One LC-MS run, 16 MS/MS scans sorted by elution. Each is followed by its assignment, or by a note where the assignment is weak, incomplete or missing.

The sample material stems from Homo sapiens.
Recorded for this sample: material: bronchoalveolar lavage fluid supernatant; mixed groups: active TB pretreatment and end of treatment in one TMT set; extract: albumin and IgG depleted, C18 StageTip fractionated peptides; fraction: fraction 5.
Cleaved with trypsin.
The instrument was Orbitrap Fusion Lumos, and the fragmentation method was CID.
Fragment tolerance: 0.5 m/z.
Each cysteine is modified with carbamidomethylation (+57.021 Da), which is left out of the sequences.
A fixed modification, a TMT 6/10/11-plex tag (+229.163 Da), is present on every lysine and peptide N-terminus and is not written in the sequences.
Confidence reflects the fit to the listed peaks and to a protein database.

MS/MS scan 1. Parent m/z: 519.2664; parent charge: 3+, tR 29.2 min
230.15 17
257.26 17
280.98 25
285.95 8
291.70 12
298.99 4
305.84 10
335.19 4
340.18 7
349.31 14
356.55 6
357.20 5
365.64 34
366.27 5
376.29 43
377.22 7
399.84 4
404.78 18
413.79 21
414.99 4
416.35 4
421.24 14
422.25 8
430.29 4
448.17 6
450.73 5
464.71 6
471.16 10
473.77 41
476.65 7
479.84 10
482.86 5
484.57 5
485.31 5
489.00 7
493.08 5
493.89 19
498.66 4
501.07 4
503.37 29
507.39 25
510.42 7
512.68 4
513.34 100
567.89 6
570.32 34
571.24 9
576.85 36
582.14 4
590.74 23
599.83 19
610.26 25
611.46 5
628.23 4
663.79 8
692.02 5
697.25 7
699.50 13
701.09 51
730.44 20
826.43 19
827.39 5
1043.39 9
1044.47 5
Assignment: WGHSECGHK, 99%
Precursor error: +0.4 ppm
Matched intensity: 57%
Bond coverage: 7 of 8
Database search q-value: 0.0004
Observed mass: 1554.777 Da
Marked peaks:
  376.29 y1
  513.34 y2
  257.26 y2^2
  570.32 y3
  285.95 y3^2
  730.44 y4
  365.64 y4^2
  430.29 y5^2
  473.77 y6^2
  416.35 b1
  610.26 b3
  305.84 b3^2
  697.25 b4
  349.31 b4^2
  826.43 b5
  413.79 b5^2
  493.89 b6^2
  1043.39 b7
  590.74 b8^2
  421.24 y5-H2O^2
  340.18 b4-H2O^2
  404.78 b5-H2O^2
  377.22 y1 M+1
  571.24 y3 M+1
  827.39 b5 M+1
  1044.47 b7 M+1

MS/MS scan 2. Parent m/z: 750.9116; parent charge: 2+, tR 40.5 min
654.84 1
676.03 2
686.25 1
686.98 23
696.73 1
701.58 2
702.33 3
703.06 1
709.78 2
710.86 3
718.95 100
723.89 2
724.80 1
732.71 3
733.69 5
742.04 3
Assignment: M[+15.9949]ATTM[+15.9949]IQSK, 60%
Observed mass: 1499.809 Da
Marked peaks:
  742.04 p-H2O^2

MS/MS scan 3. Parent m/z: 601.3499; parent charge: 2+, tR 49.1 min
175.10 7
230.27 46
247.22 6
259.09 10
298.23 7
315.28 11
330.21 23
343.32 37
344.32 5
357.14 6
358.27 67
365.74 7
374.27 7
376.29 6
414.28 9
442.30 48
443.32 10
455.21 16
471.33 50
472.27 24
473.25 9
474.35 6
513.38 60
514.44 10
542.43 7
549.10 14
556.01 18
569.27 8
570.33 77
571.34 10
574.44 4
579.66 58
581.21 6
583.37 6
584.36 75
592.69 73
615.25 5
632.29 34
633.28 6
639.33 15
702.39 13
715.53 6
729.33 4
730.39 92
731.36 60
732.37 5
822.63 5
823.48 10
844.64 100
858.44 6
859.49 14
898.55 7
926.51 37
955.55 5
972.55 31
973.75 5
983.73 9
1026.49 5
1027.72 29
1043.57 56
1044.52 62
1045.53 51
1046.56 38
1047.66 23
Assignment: QLVCPVTR, 99%
Precursor error: +0.1 ppm
Matched intensity: 46%
Bond coverage: 6 of 7
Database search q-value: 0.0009
Observed mass: 1200.685 Da
Marked peaks:
  175.10 y1
  472.27 y4
  632.29 y5
  731.36 y6
  844.64 y7
  358.27 b1
  471.33 b2
  570.33 b3
  730.39 b4
  926.51 b6
  259.09 y2-NH3
  455.21 y4-NH3
  615.25 y5-NH3
  330.21 a1
  542.43 a3
  702.39 a4
  898.55 a6
  592.69 p-H2O^2
  473.25 y4 M+1
  571.34 b3 M+1
  633.28 y5 M+1
  732.37 y6 M+1

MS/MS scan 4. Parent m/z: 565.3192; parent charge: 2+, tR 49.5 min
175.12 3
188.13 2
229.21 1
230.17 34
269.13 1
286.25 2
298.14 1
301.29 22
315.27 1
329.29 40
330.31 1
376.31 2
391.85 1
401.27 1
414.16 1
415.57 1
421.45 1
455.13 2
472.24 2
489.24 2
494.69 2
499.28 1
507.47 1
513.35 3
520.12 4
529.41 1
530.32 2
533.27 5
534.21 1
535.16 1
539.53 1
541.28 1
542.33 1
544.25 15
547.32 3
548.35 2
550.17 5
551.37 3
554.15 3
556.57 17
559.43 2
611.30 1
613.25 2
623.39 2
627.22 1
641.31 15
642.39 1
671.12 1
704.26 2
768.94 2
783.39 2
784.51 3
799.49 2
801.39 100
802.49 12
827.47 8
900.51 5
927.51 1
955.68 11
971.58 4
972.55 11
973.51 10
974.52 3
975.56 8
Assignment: VPSQWQR, 98%
Precursor error: -0.4 ppm
Matched intensity: 60%
Bond coverage: 5 of 6
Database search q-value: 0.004
Observed mass: 1128.624 Da
Marked peaks:
  175.12 y1
  489.24 y3
  801.39 y6
  329.29 b1
  513.35 b3
  641.31 b4
  827.47 b5
  955.68 b6
  286.25 y2-NH3
  472.24 y3-NH3
  783.39 y6-H2O
  784.51 y6-NH3
  301.29 a1
  556.57 p-H2O^2
  642.39 b4 M+1
  802.49 y6 M+1

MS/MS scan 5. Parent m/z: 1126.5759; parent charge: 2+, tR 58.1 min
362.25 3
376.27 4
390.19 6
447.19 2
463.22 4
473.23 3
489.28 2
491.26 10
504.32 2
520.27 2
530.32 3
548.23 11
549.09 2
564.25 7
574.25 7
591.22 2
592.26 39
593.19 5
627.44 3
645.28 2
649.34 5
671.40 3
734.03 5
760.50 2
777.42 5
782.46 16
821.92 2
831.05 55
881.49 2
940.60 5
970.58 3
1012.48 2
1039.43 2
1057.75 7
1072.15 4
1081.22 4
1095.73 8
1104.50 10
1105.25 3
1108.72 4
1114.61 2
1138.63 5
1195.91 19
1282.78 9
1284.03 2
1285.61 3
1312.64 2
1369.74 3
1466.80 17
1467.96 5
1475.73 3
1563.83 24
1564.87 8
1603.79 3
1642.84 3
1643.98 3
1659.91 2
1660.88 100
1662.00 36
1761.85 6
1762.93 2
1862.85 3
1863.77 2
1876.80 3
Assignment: CTTPPPSSGPTYQCLK, 99%
Precursor error: -0.5 ppm
Matched intensity: 82%
Bond coverage: 13 of 15
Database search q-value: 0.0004
Observed mass: 2251.137 Da
Marked peaks:
  376.27 y1
  489.28 y2
  649.34 y3
  777.42 y4
  940.60 y5
  1138.63 y7
  1282.78 y9
  1369.74 y10
  1466.80 y11
  734.03 y11^2
  1563.83 y12
  782.46 y12^2
  1660.88 y13
  831.05 y13^2
  1761.85 y14
  881.49 y14^2
  1862.85 y15
  390.19 b1
  491.26 b2
  592.26 b3
  970.58 b7
  1114.61 b9
  1312.64 b11
  1475.73 b12
  1603.79 b13
  1876.80 b15
  760.50 y4-NH3
  1642.84 y13-H2O
  821.92 y13-H2O^2
  473.23 b2-H2O
  574.25 b3-H2O
  671.40 b4-H2O
  1039.43 b8-H2O
  362.25 a1
  463.22 a2
  564.25 a3
  593.19 b3 M+1
  1467.96 y11 M+1
  1564.87 y12 M+1
  1643.98 y13-H2O M+1
  1662.00 y13 M+1
  1762.93 y14 M+1
  1863.77 y15 M+1

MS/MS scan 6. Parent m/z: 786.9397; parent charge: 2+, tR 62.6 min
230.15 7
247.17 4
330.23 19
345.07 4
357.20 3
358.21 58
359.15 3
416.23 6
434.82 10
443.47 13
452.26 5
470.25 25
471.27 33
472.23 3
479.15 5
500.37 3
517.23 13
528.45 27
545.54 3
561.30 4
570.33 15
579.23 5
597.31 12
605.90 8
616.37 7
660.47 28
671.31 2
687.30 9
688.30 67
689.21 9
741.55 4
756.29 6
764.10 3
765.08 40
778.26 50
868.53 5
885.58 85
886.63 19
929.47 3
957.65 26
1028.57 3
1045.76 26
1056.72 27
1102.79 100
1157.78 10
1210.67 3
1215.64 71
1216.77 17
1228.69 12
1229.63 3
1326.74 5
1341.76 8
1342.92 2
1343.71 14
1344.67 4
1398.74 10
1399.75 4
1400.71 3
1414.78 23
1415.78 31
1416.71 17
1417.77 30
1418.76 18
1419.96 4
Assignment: QLGCPTAVTAIGR, 99%
Precursor error: -0.5 ppm
Matched intensity: 69%
Bond coverage: 11 of 12
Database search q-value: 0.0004
Observed mass: 1571.865 Da
Marked peaks:
  416.23 y4
  517.23 y5
  616.37 y6
  687.30 y7
  885.58 y9
  1045.76 y10
  1102.79 y11
  1215.64 y12
  358.21 b1
  471.27 b2
  528.45 b3
  688.30 b4
  957.65 b7
  1056.72 b8
  1157.78 b9
  1228.69 b10
  1341.76 b11
  1398.74 b12
  671.31 b4-NH3
  1210.67 b10-H2O
  330.23 a1
  660.47 a4
  443.47 a2 or y9^2
  778.26 p-H2O^2
  359.15 b1 M+1
  472.23 b2 M+1
  689.21 b4 M+1
  1216.77 y12 M+1
  1229.63 b10 M+1
  1342.92 b11 M+1
  1399.75 b12 M+1

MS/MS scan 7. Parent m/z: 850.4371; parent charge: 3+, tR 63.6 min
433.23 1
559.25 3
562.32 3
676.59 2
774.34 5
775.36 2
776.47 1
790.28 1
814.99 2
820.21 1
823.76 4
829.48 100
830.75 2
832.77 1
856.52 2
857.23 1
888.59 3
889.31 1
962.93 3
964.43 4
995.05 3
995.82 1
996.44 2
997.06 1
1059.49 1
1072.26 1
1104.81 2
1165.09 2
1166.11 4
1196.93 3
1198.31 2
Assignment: ITDNM[+15.9949]FCAGYKPDEGK, 90%
Precursor error: -0.6 ppm
Matched intensity: 11%
Bond coverage: 3 of 15
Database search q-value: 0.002
Observed mass: 2548.289 Da
Marked peaks:
  562.32 y3
  774.34 y5
  996.44 y13^2
  559.25 b3
  888.59 b11^2
  775.36 y5 M+1

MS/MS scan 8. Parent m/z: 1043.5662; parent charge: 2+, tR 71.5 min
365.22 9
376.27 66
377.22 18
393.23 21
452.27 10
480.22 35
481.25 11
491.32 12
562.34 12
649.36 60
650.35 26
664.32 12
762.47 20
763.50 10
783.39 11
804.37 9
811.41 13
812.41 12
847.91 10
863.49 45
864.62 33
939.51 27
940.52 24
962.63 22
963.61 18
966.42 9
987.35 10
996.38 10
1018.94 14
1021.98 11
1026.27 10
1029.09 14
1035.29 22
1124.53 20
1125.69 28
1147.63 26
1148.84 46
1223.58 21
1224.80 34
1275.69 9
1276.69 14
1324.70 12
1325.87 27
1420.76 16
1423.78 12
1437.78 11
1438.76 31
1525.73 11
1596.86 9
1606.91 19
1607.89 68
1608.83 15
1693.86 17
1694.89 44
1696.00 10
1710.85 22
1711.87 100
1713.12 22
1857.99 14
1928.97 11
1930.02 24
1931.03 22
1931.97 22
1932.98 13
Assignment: YSPSFQGQVTISADK, 99%
Precursor error: +1.5 ppm
Matched intensity: 45%
Bond coverage: 13 of 14
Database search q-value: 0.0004
Observed mass: 2085.118 Da
Marked peaks:
  376.27 y1
  491.32 y2
  562.34 y3
  649.36 y4
  762.47 y5
  863.49 y6
  962.63 y7
  1147.63 y9
  1275.69 y10
  1606.91 y13
  1693.86 y14
  847.91 y14^2
  393.23 b1
  480.22 b2
  664.32 b4
  811.41 b5
  939.51 b6
  996.38 b7
  1124.53 b8
  1223.58 b9
  1324.70 b10
  1437.78 b11
  1710.85 b14
  1420.76 b11-NH3
  365.22 a1
  452.27 a2
  783.39 a5
  377.22 y1 M+1
  481.25 b2 M+1
  650.35 y4 M+1
  763.50 y5 M+1

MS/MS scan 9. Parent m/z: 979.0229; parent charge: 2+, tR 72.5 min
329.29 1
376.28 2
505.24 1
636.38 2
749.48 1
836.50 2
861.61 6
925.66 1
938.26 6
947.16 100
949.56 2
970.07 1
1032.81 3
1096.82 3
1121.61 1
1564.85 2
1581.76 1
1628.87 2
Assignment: VTTSQDM[+15.9949]LSIMEK, 90%
Precursor error: -0.1 ppm
Matched intensity: 18%
Bond coverage: 7 of 12
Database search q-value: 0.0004
Observed mass: 1956.031 Da
Marked peaks:
  376.28 y1
  636.38 y3
  749.48 y4
  836.50 y5
  949.56 y6
  1096.82 y7
  1628.87 y12
  329.29 b1
  861.61 b6
  1121.61 b8
  1581.76 b12
  1564.85 b12-NH3

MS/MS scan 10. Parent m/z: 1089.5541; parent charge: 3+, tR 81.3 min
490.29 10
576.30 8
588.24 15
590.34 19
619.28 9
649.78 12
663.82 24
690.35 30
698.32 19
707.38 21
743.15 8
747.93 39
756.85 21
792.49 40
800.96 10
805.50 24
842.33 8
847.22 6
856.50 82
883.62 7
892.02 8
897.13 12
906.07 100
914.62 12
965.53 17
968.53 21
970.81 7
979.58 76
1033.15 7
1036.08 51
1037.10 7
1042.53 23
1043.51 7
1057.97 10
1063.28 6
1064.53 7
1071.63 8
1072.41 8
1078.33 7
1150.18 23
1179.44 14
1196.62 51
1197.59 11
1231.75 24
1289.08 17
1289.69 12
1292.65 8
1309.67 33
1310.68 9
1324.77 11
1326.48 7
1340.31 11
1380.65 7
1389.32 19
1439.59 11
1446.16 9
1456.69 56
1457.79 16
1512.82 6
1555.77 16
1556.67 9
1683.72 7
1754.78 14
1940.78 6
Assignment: TQEPTQQHFSVAQVFLNNYDAENK, 99%
Precursor error: -0.1 ppm
Matched intensity: 82%
Bond coverage: 18 of 23
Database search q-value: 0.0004
Observed mass: 3265.640 Da
Marked peaks:
  490.29 y2
  619.28 y3
  690.35 y4
  805.50 y5
  968.53 y6
  1196.62 y8
  1309.67 y9
  1456.69 y10
  1555.77 y11
  1683.72 y12
  842.33 y12^2
  1754.78 y13
  1340.31 y21^2
  588.24 b3
  914.62 b6
  1042.53 b7
  590.34 b8^2
  663.82 b9^2
  707.38 b10^2
  1512.82 b11
  756.85 b11^2
  792.49 b12^2
  856.50 b13^2
  906.07 b14^2
  979.58 b15^2
  1036.08 b16^2
  1150.18 b18^2
  1231.75 b19^2
  1289.08 b20^2
  1324.77 b21^2
  1389.32 b22^2
  1446.16 b23^2
  1064.53 y7-H2O
  1292.65 y9-NH3
  747.93 b11-H2O^2
  897.13 b14-H2O^2
  1043.51 b7 M+1
  1197.59 y8 M+1
  1310.68 y9 M+1
  1457.79 y10 M+1
  1556.67 y11 M+1

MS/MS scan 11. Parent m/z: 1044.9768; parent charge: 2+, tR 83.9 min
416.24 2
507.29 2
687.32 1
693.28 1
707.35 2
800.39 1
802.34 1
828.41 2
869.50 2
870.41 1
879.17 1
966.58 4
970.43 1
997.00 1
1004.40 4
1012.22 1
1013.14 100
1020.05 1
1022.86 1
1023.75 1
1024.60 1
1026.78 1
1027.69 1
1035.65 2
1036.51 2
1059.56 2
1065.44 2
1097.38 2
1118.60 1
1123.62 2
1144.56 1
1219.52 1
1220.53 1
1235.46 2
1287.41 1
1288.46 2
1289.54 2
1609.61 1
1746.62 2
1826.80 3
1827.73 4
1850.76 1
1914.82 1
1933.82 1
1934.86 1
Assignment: WYQM[+15.9949]GIVSWGEGCDR, 90%
Precursor error: -0.3 ppm
Matched intensity: 4%
Bond coverage: 4 of 14
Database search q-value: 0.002
Observed mass: 2087.939 Da
Marked peaks:
  693.28 y6
  1065.44 y9
  1123.62 b7
  1914.82 b14

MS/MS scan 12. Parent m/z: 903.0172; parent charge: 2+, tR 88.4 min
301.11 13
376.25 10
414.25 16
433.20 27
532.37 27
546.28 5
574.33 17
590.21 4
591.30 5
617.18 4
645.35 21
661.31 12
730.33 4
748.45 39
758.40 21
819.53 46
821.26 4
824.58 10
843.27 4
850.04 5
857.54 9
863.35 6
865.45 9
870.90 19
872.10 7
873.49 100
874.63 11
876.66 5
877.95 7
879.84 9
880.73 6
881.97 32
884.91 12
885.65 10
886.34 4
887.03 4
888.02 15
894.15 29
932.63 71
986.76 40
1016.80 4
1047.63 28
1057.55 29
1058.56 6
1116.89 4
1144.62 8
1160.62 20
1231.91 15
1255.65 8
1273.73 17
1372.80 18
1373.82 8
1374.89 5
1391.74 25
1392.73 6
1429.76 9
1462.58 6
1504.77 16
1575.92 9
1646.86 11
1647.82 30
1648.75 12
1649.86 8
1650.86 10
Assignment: AICALDLASEVGK, 99%
Precursor error: +1.6 ppm
Matched intensity: 66%
Bond coverage: 12 of 12
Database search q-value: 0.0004
Observed mass: 1804.020 Da
Marked peaks:
  376.25 y1
  433.20 y2
  532.37 y3
  661.31 y4
  748.45 y5
  819.53 y6
  932.63 y7
  1047.63 y8
  1160.62 y9
  1231.91 y10
  1391.74 y11
  1504.77 y12
  301.11 b1
  414.25 b2
  574.33 b3
  645.35 b4
  758.40 b5
  873.49 b6
  1057.55 b8
  1144.62 b9
  1273.73 b10
  1372.80 b11
  1429.76 b12
  1255.65 b10-H2O
  546.28 a3
  894.15 p-H2O^2
  874.63 b6 M+1
  1058.56 b8 M+1
  1392.73 y11 M+1

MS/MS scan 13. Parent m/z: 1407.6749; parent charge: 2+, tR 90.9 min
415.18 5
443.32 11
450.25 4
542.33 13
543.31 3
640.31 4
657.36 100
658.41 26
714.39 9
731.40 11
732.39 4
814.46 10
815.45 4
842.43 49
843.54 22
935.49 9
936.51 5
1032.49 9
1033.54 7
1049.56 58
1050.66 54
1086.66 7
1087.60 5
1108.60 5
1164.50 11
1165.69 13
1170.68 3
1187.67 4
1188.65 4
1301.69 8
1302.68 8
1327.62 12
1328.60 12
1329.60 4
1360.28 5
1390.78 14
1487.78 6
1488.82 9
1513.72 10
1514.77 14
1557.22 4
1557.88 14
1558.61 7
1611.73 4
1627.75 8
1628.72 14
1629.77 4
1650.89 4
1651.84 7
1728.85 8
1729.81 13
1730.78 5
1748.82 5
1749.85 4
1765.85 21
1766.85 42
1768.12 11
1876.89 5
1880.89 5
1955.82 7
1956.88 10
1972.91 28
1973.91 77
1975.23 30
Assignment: NVVDGQPFTNWYDNGSNQVAFGR, 99%
Precursor error: -0.3 ppm
Matched intensity: 58%
Bond coverage: 13 of 22
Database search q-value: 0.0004
Observed mass: 2813.335 Da
Marked peaks:
  450.25 y4
  935.49 y9
  1049.56 y10
  1164.50 y11
  1327.62 y12
  1513.72 y13
  1627.75 y14
  1728.85 y15
  1972.91 y17
  443.32 b2
  542.33 b3
  657.36 b4
  714.39 b5
  842.43 b6
  1086.66 b8
  1187.67 b9
  1301.69 b10
  1487.78 b11
  1650.89 b12
  1765.85 b13
  1032.49 y10-NH3
  1955.82 y17-NH3
  640.31 b4-NH3
  1170.68 b9-NH3
  1748.82 b13-NH3
  415.18 a2
  814.46 a6 or y14^2
  543.31 b3 M+1
  658.41 b4 M+1
  843.54 b6 M+1
  936.51 y9 M+1
  1033.54 y10-NH3 M+1
  1087.60 b8 M+1
  1188.65 b9 M+1
  1302.68 b10 M+1
  1328.60 y12 M+1
  1749.85 b13-NH3 M+1
  1956.88 y17-NH3 M+1

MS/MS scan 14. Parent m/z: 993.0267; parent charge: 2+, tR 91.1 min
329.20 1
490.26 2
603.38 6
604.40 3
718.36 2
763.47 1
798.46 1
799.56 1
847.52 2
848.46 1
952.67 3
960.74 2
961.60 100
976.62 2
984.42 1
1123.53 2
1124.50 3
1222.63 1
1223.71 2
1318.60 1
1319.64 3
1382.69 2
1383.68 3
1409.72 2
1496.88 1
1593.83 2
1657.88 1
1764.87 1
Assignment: VTM[+15.9949]WVFEEDIGGK, 90%
Precursor error: +0.4 ppm
Matched intensity: 13%
Bond coverage: 6 of 12
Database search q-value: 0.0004
Observed mass: 1984.039 Da
Marked peaks:
  490.26 y3
  603.38 y4
  718.36 y5
  976.62 y7
  1123.53 y8
  329.20 b1
  1382.69 b9
  604.40 y4 M+1

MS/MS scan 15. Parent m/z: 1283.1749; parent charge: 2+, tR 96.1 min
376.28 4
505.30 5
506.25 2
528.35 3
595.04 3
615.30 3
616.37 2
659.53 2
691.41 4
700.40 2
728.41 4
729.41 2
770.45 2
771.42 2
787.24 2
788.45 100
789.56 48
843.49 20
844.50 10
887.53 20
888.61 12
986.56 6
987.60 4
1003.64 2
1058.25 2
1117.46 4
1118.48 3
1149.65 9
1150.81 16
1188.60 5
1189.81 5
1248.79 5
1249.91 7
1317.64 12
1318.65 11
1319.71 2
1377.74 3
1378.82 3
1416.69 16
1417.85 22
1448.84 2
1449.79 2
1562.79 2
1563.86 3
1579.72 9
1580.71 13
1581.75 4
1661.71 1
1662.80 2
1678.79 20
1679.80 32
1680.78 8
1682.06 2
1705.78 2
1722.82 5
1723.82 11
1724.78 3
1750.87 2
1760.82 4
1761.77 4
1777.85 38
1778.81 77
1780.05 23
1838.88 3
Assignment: LGQSLDCNAEVYVVPWEK, 99%
Precursor error: +0.1 ppm
Matched intensity: 59%
Bond coverage: 15 of 17
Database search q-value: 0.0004
Observed mass: 2564.335 Da
Marked peaks:
  376.28 y1
  505.30 y2
  691.41 y3
  788.45 y4
  887.53 y5
  1149.65 y7
  1248.79 y8
  1377.74 y9
  1448.84 y10
  1722.82 y12
  528.35 b3
  615.30 b4
  728.41 b5
  843.49 b6
  1003.64 b7
  1117.46 b8
  1188.60 b9
  1317.64 b10
  1416.69 b11
  1579.72 b12
  1678.79 b13
  1777.85 b14
  770.45 y4-H2O
  1760.82 b14-NH3
  700.40 a5
  506.25 y2 M+1
  729.41 b5 M+1
  789.56 y4 M+1
  844.50 b6 M+1
  888.61 y5 M+1
  1318.65 b10 M+1
  1761.77 b14-NH3 M+1

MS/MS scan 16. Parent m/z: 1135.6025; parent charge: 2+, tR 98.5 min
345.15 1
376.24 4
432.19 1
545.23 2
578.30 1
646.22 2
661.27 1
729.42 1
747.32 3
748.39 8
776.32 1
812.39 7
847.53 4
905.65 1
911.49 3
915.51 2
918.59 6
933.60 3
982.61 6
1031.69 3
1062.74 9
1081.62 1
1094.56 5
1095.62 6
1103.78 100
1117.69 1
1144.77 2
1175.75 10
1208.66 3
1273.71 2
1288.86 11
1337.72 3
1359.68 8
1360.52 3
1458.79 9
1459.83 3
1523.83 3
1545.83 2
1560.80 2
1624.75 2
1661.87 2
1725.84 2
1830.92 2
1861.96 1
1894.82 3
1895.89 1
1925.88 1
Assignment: DSITTWEILAVSM[+15.9949]SDK, 99%
Precursor error: -0.6 ppm
Matched intensity: 45%
Bond coverage: 14 of 15
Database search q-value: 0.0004
Observed mass: 2269.190 Da
Marked peaks:
  376.24 y1
  578.30 y3
  812.39 y5
  911.49 y6
  982.61 y7
  1095.62 y8
  1208.66 y9
  1337.72 y10
  1523.83 y11
  1624.75 y12
  1725.84 y13
  345.15 b1
  432.19 b2
  545.23 b3
  646.22 b4
  747.32 b5
  933.60 b6
  1062.74 b7
  1175.75 b8
  1288.86 b9
  1359.68 b10
  1458.79 b11
  1545.83 b12
  1894.82 b15
  729.42 b5-H2O
  915.51 b6-H2O
  1360.52 b10 M+1
  1459.83 b11 M+1
  1895.89 b15 M+1